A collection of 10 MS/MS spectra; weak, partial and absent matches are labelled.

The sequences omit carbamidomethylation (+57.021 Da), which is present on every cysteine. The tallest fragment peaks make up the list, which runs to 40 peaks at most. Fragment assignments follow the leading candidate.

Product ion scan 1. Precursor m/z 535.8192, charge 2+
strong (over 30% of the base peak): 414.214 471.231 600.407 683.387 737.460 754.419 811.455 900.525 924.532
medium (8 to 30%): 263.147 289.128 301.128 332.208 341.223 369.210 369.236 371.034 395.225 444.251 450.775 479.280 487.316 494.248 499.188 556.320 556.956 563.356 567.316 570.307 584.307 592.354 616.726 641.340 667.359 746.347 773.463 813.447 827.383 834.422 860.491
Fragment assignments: 487.316 -> y4; 600.407 -> y5 +L; 737.460 -> y6 +H; 369.236 -> y6^2; 900.525 -> y7 +Y; 450.775 -> y7^2; 471.231 -> b4; 584.307 -> b5 +L; 683.387 -> b6 +V; 811.455 -> b7 +Q; 924.532 -> b8 +I; 556.320 -> a5; 301.128 -> internal YH; 414.214 -> internal IYH
Candidate peptides:
  GIYHLVQIK	near certain
Formula: C51H83N13O12 | Bond coverage: 7 of 8 | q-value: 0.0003 | Organism: Mus musculus

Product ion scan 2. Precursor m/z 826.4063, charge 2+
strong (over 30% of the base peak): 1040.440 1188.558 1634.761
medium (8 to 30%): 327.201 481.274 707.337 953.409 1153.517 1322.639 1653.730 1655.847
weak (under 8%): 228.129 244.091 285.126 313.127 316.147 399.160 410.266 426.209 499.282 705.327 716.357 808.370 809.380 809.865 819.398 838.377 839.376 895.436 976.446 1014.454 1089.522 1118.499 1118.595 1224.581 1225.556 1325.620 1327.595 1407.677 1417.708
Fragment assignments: 707.337 -> y6; 838.377 -> y7 +M; 953.409 -> y8 +D; 1040.440 -> y9 +S; 1153.517 -> y10 +L; 1224.581 -> y11 +A; 1325.620 -> y12 +T; 327.201 -> b3 +NLV; 499.282 -> b5 +TA; 1089.522 -> y10-64; 1407.677 -> y13-17; 481.274 -> b5-18; 316.147 -> internal LSD; 839.376 -> y7 isotope
Candidate peptides:
  NLVTALSDMGDM[Oxidation]LQK	very likely
Formula: C68H118N18O25S2 | Bond coverage: 7 of 14 | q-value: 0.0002 | Organism: Mus musculus

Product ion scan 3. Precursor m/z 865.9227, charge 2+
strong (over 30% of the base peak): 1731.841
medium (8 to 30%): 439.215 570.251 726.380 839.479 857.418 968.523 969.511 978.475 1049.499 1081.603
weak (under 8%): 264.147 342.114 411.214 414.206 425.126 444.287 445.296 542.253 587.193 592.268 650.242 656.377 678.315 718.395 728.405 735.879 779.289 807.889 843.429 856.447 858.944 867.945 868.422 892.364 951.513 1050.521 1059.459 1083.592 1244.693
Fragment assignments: 726.380 -> y6; 839.479 -> y7 +L; 968.523 -> y8 +E; 1081.603 -> y9 +L; 650.242 -> b5; 892.364 -> b7 +LE; 1059.459 -> b9-17; 857.418 -> p-17^2
Candidate peptides:
  EDNQYLELATLEHR	very likely
Formula: C74H115N21O27 | Bond coverage: 4 of 13 | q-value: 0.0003 | Organism: Mus musculus

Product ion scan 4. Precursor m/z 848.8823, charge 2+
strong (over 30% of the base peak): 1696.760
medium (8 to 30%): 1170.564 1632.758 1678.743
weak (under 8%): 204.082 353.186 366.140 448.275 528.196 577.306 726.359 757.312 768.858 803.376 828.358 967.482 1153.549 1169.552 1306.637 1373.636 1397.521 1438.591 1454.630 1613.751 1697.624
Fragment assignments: 448.275 -> y4; 1454.630 -> y12; 353.186 -> b3-18; 1696.760 -> p
Candidate peptides:
  ELQEM[Oxidation]DKDDESLTK	toss-up

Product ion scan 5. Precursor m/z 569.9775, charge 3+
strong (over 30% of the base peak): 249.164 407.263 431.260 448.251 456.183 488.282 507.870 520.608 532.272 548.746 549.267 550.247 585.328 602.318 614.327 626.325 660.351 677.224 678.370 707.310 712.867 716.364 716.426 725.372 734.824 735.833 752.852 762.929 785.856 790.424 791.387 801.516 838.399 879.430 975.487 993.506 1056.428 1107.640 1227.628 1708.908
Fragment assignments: 488.282 -> y4; 602.318 -> y5 +N; 716.364 -> y6 +N; 879.430 -> y7 +Y; 790.424 -> y13^2; 716.426 -> b6; 975.487 -> y8-17; 725.372 -> y12-17^2
Candidate peptides:
  KLHTVHLYNNALER	very likely
Formula: C76H122N24O21 | Bond coverage: 6 of 13 | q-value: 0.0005 | Organism: Mus musculus

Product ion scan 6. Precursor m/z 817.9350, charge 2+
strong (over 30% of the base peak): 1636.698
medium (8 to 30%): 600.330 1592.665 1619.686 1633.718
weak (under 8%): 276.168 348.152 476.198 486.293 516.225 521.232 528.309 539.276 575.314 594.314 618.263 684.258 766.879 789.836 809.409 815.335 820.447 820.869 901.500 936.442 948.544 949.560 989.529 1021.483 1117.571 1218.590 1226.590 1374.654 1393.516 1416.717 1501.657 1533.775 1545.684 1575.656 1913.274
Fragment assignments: 600.330 -> y5; 901.500 -> y8 +STI; 1117.571 -> y10 +ES; 809.409 -> p-17^2
Candidate peptides:
  VLSFAESSTIPDIQK	toss-up

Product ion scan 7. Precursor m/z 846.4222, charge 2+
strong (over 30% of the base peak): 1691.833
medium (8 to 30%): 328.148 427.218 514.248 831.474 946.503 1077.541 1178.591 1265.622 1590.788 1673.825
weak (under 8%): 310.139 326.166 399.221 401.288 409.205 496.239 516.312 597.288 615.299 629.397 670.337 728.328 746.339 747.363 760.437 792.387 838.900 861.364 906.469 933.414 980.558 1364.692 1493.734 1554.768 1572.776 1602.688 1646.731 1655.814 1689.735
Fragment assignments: 401.288 -> y3 +LIR; 516.312 -> y4 +D; 629.397 -> y5 +L; 760.437 -> y6 +M; 831.474 -> y7 +A; 946.503 -> y8 +D; 1077.541 -> y9 +M; 1178.591 -> y10 +T; 1265.622 -> y11 +S; 1364.692 -> y12 +V; 1493.734 -> y13 +E; 747.363 -> y13^2; 1590.788 -> y14 +P; 328.148 -> b3 +TPE; 427.218 -> b4 +V; 514.248 -> b5 +S; 615.299 -> b6 +T; 746.339 -> b7 +M; 861.364 -> b8 +D; 1572.776 -> y14-18; 310.139 -> b3-18; 409.205 -> b4-18; 496.239 -> b5-18; 597.288 -> b6-18; 728.328 -> b7-18; 399.221 -> a4; 1691.833 -> p
Candidate peptides:
  TPEVSTMDAMLDLIR	near certain
Formula: C71H122N18O25S2 | Bond coverage: 12 of 14 | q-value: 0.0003 | Organism: Mus musculus

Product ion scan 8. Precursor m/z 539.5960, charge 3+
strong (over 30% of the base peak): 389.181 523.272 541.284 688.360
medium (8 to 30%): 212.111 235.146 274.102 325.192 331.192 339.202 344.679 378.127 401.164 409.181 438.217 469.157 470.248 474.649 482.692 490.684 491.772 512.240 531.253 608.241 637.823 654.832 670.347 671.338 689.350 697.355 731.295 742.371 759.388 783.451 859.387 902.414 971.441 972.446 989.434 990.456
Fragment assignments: 671.338 -> y11^2; 389.181 -> b3 +M[Oxidation]QL; 688.360 -> b5 +WL; 670.347 -> b5-18
Candidate peptides:
  M[Oxidation]QLWLNDPNNVEK	very likely
Formula: C70H109N19O23S | Bond coverage: 3 of 12 | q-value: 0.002 | Organism: Mus musculus

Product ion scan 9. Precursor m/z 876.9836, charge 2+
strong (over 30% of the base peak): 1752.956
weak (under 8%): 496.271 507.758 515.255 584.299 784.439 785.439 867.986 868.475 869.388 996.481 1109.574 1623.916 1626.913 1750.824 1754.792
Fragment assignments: 515.255 -> y4; 784.439 -> y6 +LR; 1623.916 -> y14; 996.481 -> y8-17; 1109.574 -> y9-17; 496.271 -> b5-18; 867.986 -> p-18^2; 868.475 -> p-17^2; 1752.956 -> p
Candidate peptides:
  EALVTILNDLRPQDR	toss-up

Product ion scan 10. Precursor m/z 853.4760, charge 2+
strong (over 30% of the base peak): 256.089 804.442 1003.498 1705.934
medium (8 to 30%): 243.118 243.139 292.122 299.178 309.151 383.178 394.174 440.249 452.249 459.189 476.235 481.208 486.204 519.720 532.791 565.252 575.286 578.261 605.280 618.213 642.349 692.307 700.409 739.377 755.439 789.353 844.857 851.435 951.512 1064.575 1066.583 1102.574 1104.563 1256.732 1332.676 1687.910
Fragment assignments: 642.349 -> y6; 755.439 -> y7 +L; 1256.732 -> y12; 578.261 -> b6; 804.442 -> b8 +IL; 951.512 -> b9 +F; 1064.575 -> b10 +L; 532.791 -> b10^2; 440.249 -> y4-17; 1104.563 -> b11-17; 1705.934 -> p
Candidate peptides:
  HNPTGAILFLGQVNKP	very likely
Formula: C78H124N22O21 | Bond coverage: 5 of 15 | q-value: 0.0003 | Organism: Mus musculus

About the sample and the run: The sample is from Mus musculus. The enzyme used for digestion was trypsin. What were the spectra measured on? timsTOF Pro. Fragments with a clear isotope pattern were recalculated as singly charged ions.